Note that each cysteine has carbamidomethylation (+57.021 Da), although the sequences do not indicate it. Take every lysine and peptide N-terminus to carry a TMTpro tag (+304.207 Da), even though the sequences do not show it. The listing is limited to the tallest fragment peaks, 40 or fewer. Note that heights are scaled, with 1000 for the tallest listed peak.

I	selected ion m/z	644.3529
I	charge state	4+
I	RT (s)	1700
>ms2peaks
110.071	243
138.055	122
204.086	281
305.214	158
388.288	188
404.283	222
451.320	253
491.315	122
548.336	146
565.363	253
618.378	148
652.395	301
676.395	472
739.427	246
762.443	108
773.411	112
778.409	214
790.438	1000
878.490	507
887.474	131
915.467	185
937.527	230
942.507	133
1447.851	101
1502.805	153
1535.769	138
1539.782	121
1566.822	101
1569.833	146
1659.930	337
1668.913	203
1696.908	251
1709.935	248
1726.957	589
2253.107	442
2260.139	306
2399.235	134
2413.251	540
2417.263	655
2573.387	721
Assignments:
- 451.320: y1
- 652.395: y3
- 878.490: y5
- 1447.851: y7
- 1659.930: y9
- 618.378: b3
- 778.409: b4
- 915.467: b5
- 1696.908: b9
- 887.474: a5
- 1668.913: a9
- 110.071: imm. H
- 305.214: cleaved tag
Interpretation: ALECHPDKHPENSK
Estimated confidence: 95%
Mods: only the fixed ones
Molecular formula: C93[13C]21H183N25[15N]6O33S
Calculated mass: 2573.3842 Da
Error: -0.7 ppm
Intensity explained: 28%
Cleavages seen: 7 of 13
Protein's organism: Rattus norvegicus
Neutral mass: 2573.382 Da

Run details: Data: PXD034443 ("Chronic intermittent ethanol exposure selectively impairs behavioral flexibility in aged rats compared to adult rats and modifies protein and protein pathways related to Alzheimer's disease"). organism=Rattus norvegicus. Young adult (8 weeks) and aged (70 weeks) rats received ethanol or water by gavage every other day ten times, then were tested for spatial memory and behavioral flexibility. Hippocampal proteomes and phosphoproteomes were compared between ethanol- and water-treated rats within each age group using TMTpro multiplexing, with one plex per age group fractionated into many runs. Recorded for this sample: material: hippocampus; time: aged (70 weeks old at start); tmt mix: ethanol gavage and water gavage rats; fraction: 1. The sample was digested using trypsin. Source instrument: Q Exactive HF.